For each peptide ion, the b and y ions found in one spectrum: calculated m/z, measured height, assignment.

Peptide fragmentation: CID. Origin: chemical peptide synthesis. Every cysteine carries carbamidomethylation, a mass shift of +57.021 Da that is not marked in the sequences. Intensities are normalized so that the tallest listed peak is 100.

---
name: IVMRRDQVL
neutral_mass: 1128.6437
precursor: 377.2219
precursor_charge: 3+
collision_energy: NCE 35
mz: [132.102, 213.160, 231.170, 250.654, 328.705, 344.200, 359.229, 386.218, 393.733, 450.248, 459.253, 499.782, 500.301, 508.787, 630.357, 656.402, 771.429]
intensity: [8, 6, 1, 1, 1, 1, 2, 4, 1, 16, 53, 100, 49, 46, 1, 1, 1]
assignment: ["y1", "b2", "y2", "b4(2+)", "b5(2+)", "b3", "y3", "b6(2+)", "y6(2+)", "b7(2+)", "y7(2+)", "b8(2+)", "b4", "y8(2+)", "y5", "b5", "b6"]

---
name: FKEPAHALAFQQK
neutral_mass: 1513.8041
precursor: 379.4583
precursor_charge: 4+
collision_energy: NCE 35
mz: [138.089, 147.113, 202.119, 203.110, 237.459, 261.138, 275.171, 275.653, 276.171, 287.155, 298.833, 311.171, 322.512, 338.522, 355.685, 367.713, 370.873, 371.534, 391.203, 403.230, 403.232, 405.213, 414.221, 447.745, 456.907, 471.761, 483.264, 502.266, 507.280, 550.298, 555.806, 556.798, 573.303, 620.827, 684.375, 710.362, 734.420, 781.399, 894.483]
intensity: [1, 3, 2, 1, 1, 1, 18, 18, 6, 1, 2, 1, 5, 1, 1, 5, 15, 9, 1, 25, 25, 3, 22, 21, 2, 1, 100, 1, 1, 5, 1, 26, 3, 3, 1, 1, 1, 1, 1]
assignment: ["y2(2+)", "y1", "y3(2+)", "b3(2+)", "b6(3+)", "b7(3+)", "y2", "y4(2+)", "b2", "b5(2+)", "b8(3+)", "y5(2+)", "b9(3+)", "y9(3+)", "b6(2+)", "y6(2+)", "y10(3+)", "b10(3+)", "b7(2+)", "y3", "y7(2+)", "b3", "b11(3+)", "b8(2+)", "b12(3+)", "y8(2+)", "b9(2+)", "b4", "y9(2+)", "y4", "y10(2+)", "b10(2+)", "b5", "b11(2+)", "y12(2+)", "b6", "y6", "b7", "b8"]

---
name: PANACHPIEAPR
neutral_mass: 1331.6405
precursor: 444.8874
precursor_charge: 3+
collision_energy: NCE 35
mz: [169.097, 175.119, 236.629, 272.172, 283.140, 293.171, 326.137, 341.698, 343.209, 354.177, 374.663, 410.227, 431.205, 472.251, 490.243, 495.727, 514.208, 525.761, 531.245, 582.783, 585.336, 618.301, 651.267, 682.388, 748.320, 819.447, 979.478, 990.446, 1050.515, 1061.483]
intensity: [7, 1, 1, 2, 3, 1, 7, 60, 9, 2, 1, 3, 5, 23, 6, 2, 2, 8, 2, 100, 5, 58, 26, 21, 1, 2, 1, 1, 1, 1]
assignment: ["b2", "y1", "y4(2+)", "y2", "b3", "y5(2+)", "b6(2+)", "y6(2+)", "y3", "b4", "b7(2+)", "y7(2+)", "b8(2+)", "y4", "y8(2+)", "b9(2+)", "b5", "y9(2+)", "b10(2+)", "y10(2+)", "y5", "y11(2+)", "b6", "y6", "b7", "y7", "y8", "b9", "y9", "b10"]

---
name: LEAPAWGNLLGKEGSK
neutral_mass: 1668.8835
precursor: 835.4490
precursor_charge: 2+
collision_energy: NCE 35
mz: [234.145, 243.134, 291.166, 314.171, 411.224, 416.250, 420.209, 473.272, 482.261, 501.783, 548.304, 594.822, 605.325, 625.848, 630.341, 668.340, 678.867, 690.370, 714.386, 718.409, 725.362, 762.396, 778.907, 839.405, 945.536, 952.489, 1002.558, 1065.573, 1122.594, 1188.637, 1250.689, 1259.674, 1356.727, 1379.732, 1427.764, 1436.753, 1523.785, 1556.807]
intensity: [1, 1, 3, 1, 1, 1, 5, 1, 3, 1, 2, 5, 16, 1, 3, 7, 100, 1, 86, 9, 2, 1, 5, 1, 6, 3, 36, 4, 1, 16, 2, 5, 12, 6, 3, 2, 1, 1]
assignment: ["y2", "b2", "y3", "b3", "b4", "y8(2+)", "y4", "y9(2+)", "b5", "y10(2+)", "y5", "y11(2+)", "y6", "b12(2+)", "y12(2+)", "b6", "y13(2+)", "b13(2+)", "y14(2+)", "y7", "b7", "b15(2+)", "y15(2+)", "b8", "y9", "b9", "y10", "b10", "b11", "y11", "b12", "y12", "y13", "b13", "y14", "b14", "b15", "y15"]

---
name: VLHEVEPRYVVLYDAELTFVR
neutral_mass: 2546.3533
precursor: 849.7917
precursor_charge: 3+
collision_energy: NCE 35
mz: [240.134, 261.655, 274.187, 318.197, 350.219, 354.190, 402.716, 418.237, 421.256, 479.261, 480.767, 522.303, 557.282, 562.298, 578.330, 611.833, 635.388, 661.367, 663.359, 707.372, 712.893, 717.909, 764.430, 794.424, 799.440, 804.425, 835.467, 856.954, 872.475, 892.473, 950.494, 956.994, 960.526, 985.523, 1113.557, 1123.589, 1137.594, 1168.108, 1187.128, 1222.658, 1224.650, 1226.642, 1321.726, 1325.710, 1424.778, 1434.810, 1587.842, 1597.874, 1912.980]
intensity: [1, 1, 5, 1, 20, 1, 2, 1, 28, 24, 6, 46, 7, 10, 22, 28, 33, 96, 9, 48, 5, 100, 43, 8, 50, 7, 49, 4, 4, 33, 63, 55, 11, 55, 65, 17, 17, 53, 22, 11, 6, 24, 15, 12, 3, 11, 2, 1, 1]
assignment: ["b4(2+)", "y4(2+)", "y2", "y5(2+)", "b3", "b6(2+)", "b7(2+)", "y7(2+)", "y3", "b4", "b8(2+)", "y4", "y9(2+)", "b9(2+)", "b5", "b10(2+)", "y5", "b11(2+)", "y11(2+)", "b6", "y12(2+)", "b12(2+)", "y6", "y13(2+)", "b13(2+)", "b7", "y7", "b14(2+)", "y14(2+)", "b15(2+)", "y8", "b16(2+)", "b8", "y16(2+)", "y9", "b9", "b19(2+)", "y19(2+)", "b20(2+)", "b10", "y20(2+)", "y10", "b11", "y11", "y12", "b12", "y13", "b13", "b16"]